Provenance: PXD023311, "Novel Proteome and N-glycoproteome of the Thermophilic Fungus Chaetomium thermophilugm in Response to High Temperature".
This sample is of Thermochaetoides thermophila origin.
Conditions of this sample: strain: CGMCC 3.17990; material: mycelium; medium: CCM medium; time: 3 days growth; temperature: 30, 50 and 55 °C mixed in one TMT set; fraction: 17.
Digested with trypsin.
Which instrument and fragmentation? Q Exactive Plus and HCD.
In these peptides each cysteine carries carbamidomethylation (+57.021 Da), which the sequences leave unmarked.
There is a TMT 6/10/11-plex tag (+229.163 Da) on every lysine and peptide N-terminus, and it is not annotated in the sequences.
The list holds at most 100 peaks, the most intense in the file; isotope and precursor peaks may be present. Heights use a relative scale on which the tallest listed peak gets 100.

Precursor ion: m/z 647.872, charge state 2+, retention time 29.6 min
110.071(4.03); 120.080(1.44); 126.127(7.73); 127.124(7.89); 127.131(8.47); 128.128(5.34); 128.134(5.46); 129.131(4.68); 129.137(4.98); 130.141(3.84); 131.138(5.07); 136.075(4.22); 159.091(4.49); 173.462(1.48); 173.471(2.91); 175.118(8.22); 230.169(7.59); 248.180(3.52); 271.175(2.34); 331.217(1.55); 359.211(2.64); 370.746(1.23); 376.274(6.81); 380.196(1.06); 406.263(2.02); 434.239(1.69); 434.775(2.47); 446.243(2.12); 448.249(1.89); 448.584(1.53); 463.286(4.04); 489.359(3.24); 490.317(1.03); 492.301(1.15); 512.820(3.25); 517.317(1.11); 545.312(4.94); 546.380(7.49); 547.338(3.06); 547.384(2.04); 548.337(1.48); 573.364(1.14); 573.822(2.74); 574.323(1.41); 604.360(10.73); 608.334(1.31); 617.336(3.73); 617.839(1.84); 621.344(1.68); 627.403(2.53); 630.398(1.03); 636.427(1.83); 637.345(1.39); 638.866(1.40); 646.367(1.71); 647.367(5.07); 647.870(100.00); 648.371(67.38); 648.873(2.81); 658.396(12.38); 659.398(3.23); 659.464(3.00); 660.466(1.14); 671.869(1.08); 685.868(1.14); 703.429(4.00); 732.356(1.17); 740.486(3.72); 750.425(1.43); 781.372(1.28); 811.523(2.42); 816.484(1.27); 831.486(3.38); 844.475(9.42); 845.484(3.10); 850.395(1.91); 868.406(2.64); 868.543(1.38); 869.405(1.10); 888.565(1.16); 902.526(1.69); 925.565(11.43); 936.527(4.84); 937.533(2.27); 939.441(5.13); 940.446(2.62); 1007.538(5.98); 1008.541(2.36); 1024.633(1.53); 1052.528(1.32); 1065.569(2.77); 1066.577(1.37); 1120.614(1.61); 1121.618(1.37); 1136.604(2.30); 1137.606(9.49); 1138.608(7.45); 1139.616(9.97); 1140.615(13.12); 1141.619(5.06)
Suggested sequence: ESVIWYLR - 0.99
Chemical formula: C59[13C]4H96N13[15N]O15
Calculated monoisotopic mass: 1293.7284 Da
Explained intensity: 62%
Bonds covered: 7 of 7
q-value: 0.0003
Source protein: t-SNARE coiled-coil homology domain-containing protein (CTHT_0031490, G0S4M0)
Taxon: Chaetomium thermophilum
Observed mass: 1293.729 Da
Order not shown by the fragments: none
Assignments: [(126.127, "reporter"), (127.124, "reporter"), (127.131, "reporter"), (128.128, "reporter"), (128.134, "reporter"), (129.131, "reporter"), (129.137, "reporter"), (130.141, "reporter"), (131.138, "reporter"), (136.075, "Imm-Y"), (159.091, "Imm-W"), (175.118, "y1"), (230.169, "intact tag"), (271.175, "y2-NH3"), (331.217, "a1"), (359.211, "b1"), (434.239, "y3-NH3"), (446.243, "b2"), (517.317, "a3"), (545.312, "b3"), (630.398, "a4"), (637.345, "y4"), (638.866, "parent-H2O^2"), (647.870, "parent^2"), (648.371, "parent^2 13C"), (648.873, "parent^2 13C2"), (658.396, "b4"), (659.398, "b4 13C"), (750.425, "y5"), (816.484, "a5"), (844.475, "b5"), (845.484, "b5 13C"), (936.527, "y7"), (937.533, "y7 13C"), (1007.538, "b6"), (1008.541, "b6 13C"), (1120.614, "b7"), (1121.618, "b7 13C")]
Further peaks fit a co-eluting peptide: YVECSALTQLGLK (3+, m/z 647.37): y1 376.274, y2 489.359, b2 492.301, y3 546.380, b3 621.344, y4 659.464, b4 781.372, b5 868.406, y6 888.565, b6 939.441, b7 1052.528